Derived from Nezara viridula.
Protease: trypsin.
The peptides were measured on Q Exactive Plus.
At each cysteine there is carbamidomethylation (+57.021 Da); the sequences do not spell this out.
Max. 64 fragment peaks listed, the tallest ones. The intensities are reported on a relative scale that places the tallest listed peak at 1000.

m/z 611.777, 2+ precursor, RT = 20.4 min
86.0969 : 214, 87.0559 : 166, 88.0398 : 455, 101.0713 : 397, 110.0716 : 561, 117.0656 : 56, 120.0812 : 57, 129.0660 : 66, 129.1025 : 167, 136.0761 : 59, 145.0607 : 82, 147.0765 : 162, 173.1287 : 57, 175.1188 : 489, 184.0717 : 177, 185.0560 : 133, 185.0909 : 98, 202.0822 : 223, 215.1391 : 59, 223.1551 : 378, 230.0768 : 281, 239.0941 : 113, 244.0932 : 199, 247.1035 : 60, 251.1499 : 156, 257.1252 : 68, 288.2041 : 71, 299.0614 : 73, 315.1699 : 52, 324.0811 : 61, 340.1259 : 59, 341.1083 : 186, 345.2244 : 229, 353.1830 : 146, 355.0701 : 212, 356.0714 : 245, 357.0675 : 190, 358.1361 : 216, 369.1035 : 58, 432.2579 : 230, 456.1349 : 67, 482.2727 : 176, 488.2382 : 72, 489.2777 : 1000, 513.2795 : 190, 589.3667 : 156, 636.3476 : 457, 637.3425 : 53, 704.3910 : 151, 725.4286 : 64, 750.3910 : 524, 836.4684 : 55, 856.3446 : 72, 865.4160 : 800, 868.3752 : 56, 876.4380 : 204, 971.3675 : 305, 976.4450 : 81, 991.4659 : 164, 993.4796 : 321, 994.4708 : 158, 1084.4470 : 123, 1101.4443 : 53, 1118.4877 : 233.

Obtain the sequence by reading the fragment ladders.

Since the precursor at m/z 611.777 has charge 2+, its neutral mass is 1221.539 Da.

y series, C-terminal end first, starting from the mass of water plus a proton (19.018):
y1 175.1188: +156.1010 = R
y2 288.2041: +113.0853 = L/I
y3 345.2244: +57.0203 = G
y4 432.2579: +87.0335 = S
y5 489.2777: +57.0198 = G
y6 636.3476: +147.0699 = F
y7 750.3910: +114.0434 = N
y8 865.4160: +115.0250 = D
y9 993.4796: +128.0636 = Q
From: last y ion; to: whole peptide (MH+); difference: 229.07 = a gap, perhaps D + N

With a proton (1.007) as the starting point, the b ladder from the N-terminus reads:
b2 230.0768: +229.0695 = a gap, perhaps D + N
b3 358.1361: +128.0593 = Q

From these steps alone: {229.0695}QDNFGSGLR. Each L may be isoleucine.

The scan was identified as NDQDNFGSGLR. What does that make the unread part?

229.0695 Da is ND, whose residues add up to 229.070.
The whole peptide comes to 1221.537 Da, against 1221.539 measured.

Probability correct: 0.99
What each peak is:
489.2777 y5
865.4160 y8
750.3910 y7
175.1188 y1
636.3476 y6
88.0398 imm. D
101.0713 imm. Q
993.4796 y9
230.0768 b2
432.2579 y4
345.2244 y3
202.0822 a2
358.1361 b3
86.0969 imm. L/I
244.0932 int DQ
341.1083 b3-NH3
87.0559 a1
145.0607 int GS
976.4450 y9-NH3
488.2382 y9-H2O^2+
288.2041 y2
456.1349 b4-NH3
340.1259 b3-H2O
120.0812 imm. F
117.0656 int GS-CO